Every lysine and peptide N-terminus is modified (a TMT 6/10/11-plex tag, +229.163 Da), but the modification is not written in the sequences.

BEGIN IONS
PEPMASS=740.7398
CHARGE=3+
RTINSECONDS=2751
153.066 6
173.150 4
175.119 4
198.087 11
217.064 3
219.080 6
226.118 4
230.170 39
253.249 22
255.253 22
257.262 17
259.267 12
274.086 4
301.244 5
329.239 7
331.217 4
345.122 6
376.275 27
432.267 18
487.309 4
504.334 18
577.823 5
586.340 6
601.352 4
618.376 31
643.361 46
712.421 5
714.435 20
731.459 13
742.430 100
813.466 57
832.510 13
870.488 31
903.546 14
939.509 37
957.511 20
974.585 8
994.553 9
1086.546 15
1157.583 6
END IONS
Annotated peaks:
mz,ion
376.275,y1
504.334,y2
618.376,y3
731.459,y4
832.510,y5
903.546,y6
974.585,y7
331.217,b1
432.267,b2
586.340,b4
643.361,b5
742.430,b6
813.466,b7
870.488,b8
957.511,b9
487.309,y2-17
601.352,y3-17
714.435,y4-17
939.509,b9-18
1086.546,b10-18
1157.583,b11-18
219.080,M[Oxidation]A internal
230.170,whole tag
Proposed sequence: TTPGGVAGSM[Oxidation]AAAATLNQK
Confidence in the match: very high
Lower-ranked matches: none found
Formula: C88[13C]8H164N24[15N]2O31S; Precursor error: -0.4 ppm; Cleavages seen: 15 of 18; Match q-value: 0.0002; Protein match: SMP domain-containing protein (KIW84_061671, A0A9D4W4V1); Location: 139-157

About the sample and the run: The sample originates from Lathyrus oleraceus subsp. oleraceus. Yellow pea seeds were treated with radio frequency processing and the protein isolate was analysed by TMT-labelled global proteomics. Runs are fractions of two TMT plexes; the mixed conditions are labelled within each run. Sample conditions: material: seed protein isolate. The proteins were cleaved with trypsin. Analysis was carried out on Q Exactive.